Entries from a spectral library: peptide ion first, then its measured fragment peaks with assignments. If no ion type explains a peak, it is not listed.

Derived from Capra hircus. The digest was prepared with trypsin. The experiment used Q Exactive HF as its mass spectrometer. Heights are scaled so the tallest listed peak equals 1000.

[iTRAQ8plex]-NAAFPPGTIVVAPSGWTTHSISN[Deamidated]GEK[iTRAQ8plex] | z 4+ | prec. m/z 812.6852
* 110.072 -> 102 [immonium H],
* 159.091 -> 50 [immonium W],
* 171.114 -> 47 [int(VA)],
* 199.145 -> 62 [int(VV)],
* 238.119 -> 54 [int(PGT-H2O)],
* 239.115 -> 37 [int(TH)],
* 242.114 -> 44 [int(PSG)],
* 252.134 -> 36 [int(PPG)],
* 256.130 -> 40 [int(PGT)],
* 353.183 -> 169 [int(PPGT)],
* 419.253 -> 87 [b1],
* 428.193 -> 38 [int(PSGW)],
* 451.315 -> 172 [y1],
* 466.264 -> 73 [int(PPGTI)],
* 490.289 -> 176 [b2],
* 533.331 -> 52 [a3],
* 561.326 -> 492 [b3],
* 637.375 -> 184 [y3],
* 708.395 -> 1000 [b4],
* 752.404 -> 65 [y4],
* 805.443 -> 58 [b5],
* 839.437 -> 119 [y5],
* 903.457 -> 123 [y14 2+],
* 938.979 -> 63 [y15 2+],
* 952.521 -> 60 [y6],
* 959.524 -> 63 [b7],
* 1039.555 -> 105 [y7],
* 1042.557 -> 213 [b8-H2O],
* 1060.573 -> 156 [b8],
* 1173.652 -> 63 [b9],
* 1176.603 -> 54 [y8],
* 1277.656 -> 40 [y9]
Confidence in the match: almost certain

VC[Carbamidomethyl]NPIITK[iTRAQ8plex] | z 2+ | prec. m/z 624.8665
* 133.043 -> 148 [immonium C(cam)],
* 232.111 -> 201 [a2],
* 260.107 -> 667 [b2],
* 305.209 -> 104 [cleaved tag],
* 324.227 -> 85 [int(PII)],
* 325.188 -> 233 [int(NPI)],
* 372.134 -> 70 [int(C[Carbamidomethyl]NP)],
* 374.148 -> 181 [b3],
* 438.291 -> 39 [y5 2+],
* 451.315 -> 542 [y1],
* 454.177 -> 43 [b4-NH3],
* 471.203 -> 71 [b4],
* 534.353 -> 52 [y2-H2O],
* 552.362 -> 1000 [y2],
* 567.261 -> 24 [b5-NH3],
* 647.434 -> 48 [y3-H2O],
* 665.447 -> 749 [y3],
* 778.531 -> 140 [y4],
* 857.560 -> 27 [y5-H2O],
* 875.585 -> 317 [y5],
* 989.622 -> 67 [y6]
Confidence in the match: almost certain

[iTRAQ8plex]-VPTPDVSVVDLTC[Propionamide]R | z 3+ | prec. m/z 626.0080
* 112.087 -> 21 [immonium R-NH3],
* 158.093 -> 31 [y1-NH3],
* 159.114 -> 86 [int(VS-CO)],
* 169.097 -> 25 [int(VS-H2O)],
* 171.113 -> 49 [int(PT-CO)],
* 171.150 -> 26 [int(VV-CO)],
* 175.119 -> 140 [y1],
* 181.097 -> 24 [int(PT-H2O)],
* 185.092 -> 43 [int(PD-CO)],
* 187.108 -> 97 [int(VS)],
* 199.108 -> 65 [int(PT)],
* 199.145 -> 20 [int(VV)],
* 201.123 -> 23 [int(DL-CO)],
* 213.087 -> 277 [int(PD)],
* 215.103 -> 23 [int(DV)],
* 215.139 -> 12 [int(LT)],
* 229.117 -> 12 [int(DL)],
* 248.106 -> 22 [int(TC[Propionamide]-CO)],
* 276.101 -> 27 [int(TC[Propionamide])],
* 284.125 -> 14 [int(DVS-H2O)],
* 302.134 -> 16 [int(DVS)],
* 312.155 -> 85 [int(PDV)],
* 314.132 -> 14 [int(TPD)],
* 330.167 -> 20 [int(DLT)],
* 332.139 -> 106 [y2-NH3],
* 349.165 -> 58 [y2],
* 376.283 -> 92 [a1],
* 401.204 -> 17 [int(DVSV)],
* 404.276 -> 1000 [b1],
* 433.186 -> 52 [y3-NH3],
* 450.212 -> 97 [y3],
* 501.331 -> 16 [b2],
* 545.285 -> 25 [y4-H2O],
* 546.271 -> 17 [y4-NH3],
* 563.297 -> 356 [y4],
* 574.382 -> 19 [a3],
* 584.366 -> 77 [b3-H2O],
* 602.376 -> 165 [b3],
* 660.316 -> 20 [y5-H2O],
* 661.299 -> 23 [y5-NH3],
* 678.324 -> 282 [y5],
* 777.392 -> 283 [y6],
* 814.457 -> 93 [b5],
* 876.464 -> 81 [y7],
* 913.528 -> 12 [b6],
* 963.493 -> 180 [y8],
* 982.547 -> 60 [b7-H2O],
* 1000.572 -> 14 [b7],
* 1062.560 -> 38 [y9],
* 1274.645 -> 19 [y11]
Confidence in the match: highly likely

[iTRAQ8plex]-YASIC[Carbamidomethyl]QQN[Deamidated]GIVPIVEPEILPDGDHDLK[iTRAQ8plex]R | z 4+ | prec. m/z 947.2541
* 101.071 -> 140 [immonium Q],
* 102.055 -> 87 [immonium E],
* 133.043 -> 117 [immonium C(cam)],
* 169.134 -> 51 [int(VP-CO)],
* 175.120 -> 150 [y1],
* 183.149 -> 931 [int(PI-CO)],
* 185.165 -> 72 [int(IV-CO)],
* 197.128 -> 146 [int(VP)],
* 199.108 -> 156 [int(EP-CO)],
* 201.124 -> 61 [int(SI)],
* 211.144 -> 1000 [int(PI)],
* 213.159 -> 60 [int(IV)],
* 227.103 -> 702 [int(EP)],
* 229.119 -> 109 [int(VE)],
* 289.098 -> 237 [int(C[Carbamidomethyl]Q)],
* 301.116 -> 85 [int(QN[Deamidated]G)],
* 305.209 -> 177 [cleaved tag],
* 310.213 -> 424 [int(IVP)],
* 338.135 -> 149 [int(EPE-H2O)],
* 340.186 -> 669 [int(PEI)],
* 356.144 -> 50 [int(EPE)],
* 409.283 -> 66 [int(VPIV)],
* 417.157 -> 96 [int(C[Carbamidomethyl]QQ)],
* 439.257 -> 397 [int(PIVE)],
* 453.269 -> 166 [int(PEIL)],
* 468.272 -> 393 [b1],
* 486.799 -> 178 [y5 2+],
* 539.310 -> 431 [b2],
* 572.821 -> 277 [y7 2+],
* 598.350 -> 55 [a3],
* 608.329 -> 231 [b3-H2O],
* 626.341 -> 482 [b3],
* 665.349 -> 130 [int(PIVEPE)],
* 678.861 -> 381 [y9 2+],
* 711.429 -> 129 [a4],
* 720.502 -> 309 [y3],
* 721.404 -> 257 [b4-H2O],
* 735.404 -> 199 [y10 2+],
* 739.427 -> 579 [b4],
* 835.530 -> 71 [y4],
* 871.461 -> 57 [a5],
* 899.452 -> 341 [b5],
* 904.993 -> 489 [y13 2+],
* 972.584 -> 372 [y5],
* 1019.055 -> 106 [y15 2+],
* 1027.521 -> 313 [b6],
* 1124.108 -> 87 [y17 2+],
* 1144.623 -> 345 [y7],
* 1155.578 -> 175 [b7],
* 1270.605 -> 116 [b8],
* 1310.620 -> 101 [b9-NH3],
* 1327.618 -> 279 [b9],
* 1356.713 -> 714 [y9],
* 1440.724 -> 108 [b10],
* 1469.808 -> 149 [y10],
* 1539.774 -> 80 [b11],
* 1808.992 -> 107 [y13]
Confidence in the match: almost certain

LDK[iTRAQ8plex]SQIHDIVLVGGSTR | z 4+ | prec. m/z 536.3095
* 101.072 -> 17 [immonium Q],
* 110.071 -> 248 [immonium H],
* 112.087 -> 22 [immonium R-NH3],
* 157.097 -> 23 [int(VG)],
* 158.093 -> 60 [y1-NH3],
* 175.119 -> 135 [y1],
* 185.165 -> 68 [int(IV-CO)],
* 201.124 -> 37 [a2],
* 201.609 -> 42 [y4-H2O 2+],
* 202.082 -> 18 [int(GGS)],
* 213.160 -> 29 [int(IV)],
* 229.119 -> 64 [b2],
* 251.151 -> 22 [int(IH)],
* 253.093 -> 212 [int(HD)],
* 259.141 -> 55 [y2-NH3],
* 276.168 -> 29 [y2],
* 305.210 -> 44 [cleaved tag],
* 346.173 -> 29 [y3-NH3],
* 363.199 -> 46 [y3],
* 366.177 -> 121 [int(IHD)],
* 403.195 -> 28 [y4-NH3],
* 414.564 -> 20 [b8 3+],
* 420.221 -> 151 [y4],
* 459.233 -> 37 [y5-H2O],
* 460.217 -> 56 [y5-NH3],
* 477.242 -> 923 [y5],
* 495.298 -> 19 [b6 2+],
* 548.330 -> 17 [int(DK[iTRAQ8plex])],
* 563.828 -> 149 [b7 2+],
* 576.311 -> 325 [y6],
* 612.337 -> 69 [b8-H2O 2+],
* 612.827 -> 34 [b8-NH3 2+],
* 621.341 -> 1000 [b8 2+],
* 668.878 -> 18 [b9-H2O 2+],
* 671.380 -> 24 [y7-H2O],
* 677.883 -> 283 [b9 2+],
* 689.390 -> 115 [y7],
* 727.418 -> 77 [b10 2+],
* 761.484 -> 23 [int(K[iTRAQ8plex]SQI)],
* 763.421 -> 19 [int(DK[iTRAQ8plex]SQ)],
* 848.512 -> 26 [a5],
* 858.496 -> 32 [b5-H2O],
* 876.508 -> 153 [b5],
* 961.602 -> 44 [a6],
* 989.585 -> 162 [b6],
* 1016.568 -> 17 [y10]
Confidence in the match: almost certain